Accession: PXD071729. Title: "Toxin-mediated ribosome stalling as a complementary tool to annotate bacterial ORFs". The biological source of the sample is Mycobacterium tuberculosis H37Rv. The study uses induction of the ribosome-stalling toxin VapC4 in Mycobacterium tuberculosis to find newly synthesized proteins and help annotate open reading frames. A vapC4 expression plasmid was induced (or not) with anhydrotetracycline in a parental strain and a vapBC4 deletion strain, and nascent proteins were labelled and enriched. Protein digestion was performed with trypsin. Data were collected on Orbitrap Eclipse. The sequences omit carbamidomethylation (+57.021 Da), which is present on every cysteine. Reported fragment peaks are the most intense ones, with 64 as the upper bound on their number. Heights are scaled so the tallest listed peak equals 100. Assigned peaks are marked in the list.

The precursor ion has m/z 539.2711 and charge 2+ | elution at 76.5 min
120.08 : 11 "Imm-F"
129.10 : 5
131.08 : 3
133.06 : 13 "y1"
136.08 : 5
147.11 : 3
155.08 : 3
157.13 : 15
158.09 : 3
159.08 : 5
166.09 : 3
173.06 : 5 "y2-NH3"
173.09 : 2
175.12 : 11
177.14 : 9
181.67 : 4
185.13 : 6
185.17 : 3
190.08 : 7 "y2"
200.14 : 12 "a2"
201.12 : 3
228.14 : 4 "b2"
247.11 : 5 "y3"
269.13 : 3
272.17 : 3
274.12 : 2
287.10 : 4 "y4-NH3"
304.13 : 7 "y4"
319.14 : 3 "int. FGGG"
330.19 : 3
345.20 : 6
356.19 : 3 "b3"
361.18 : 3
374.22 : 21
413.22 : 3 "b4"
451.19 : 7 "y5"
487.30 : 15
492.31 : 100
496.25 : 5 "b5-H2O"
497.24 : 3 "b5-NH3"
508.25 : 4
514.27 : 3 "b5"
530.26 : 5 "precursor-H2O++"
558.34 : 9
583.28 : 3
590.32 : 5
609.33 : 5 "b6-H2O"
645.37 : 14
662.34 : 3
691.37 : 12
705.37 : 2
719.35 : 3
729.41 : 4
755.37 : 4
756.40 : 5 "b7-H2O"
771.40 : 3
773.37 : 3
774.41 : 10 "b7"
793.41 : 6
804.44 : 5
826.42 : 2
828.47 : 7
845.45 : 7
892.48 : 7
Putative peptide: NIQGTIFGGGN, confident
Formula: C46H72N14O16; Mass error: +2.4 ppm; Protein match: Alcohol dehydrogenase B (adhB, P9WQC7); Specificity: one end was not made by the enzyme; Stretches of unproven order: N1-I2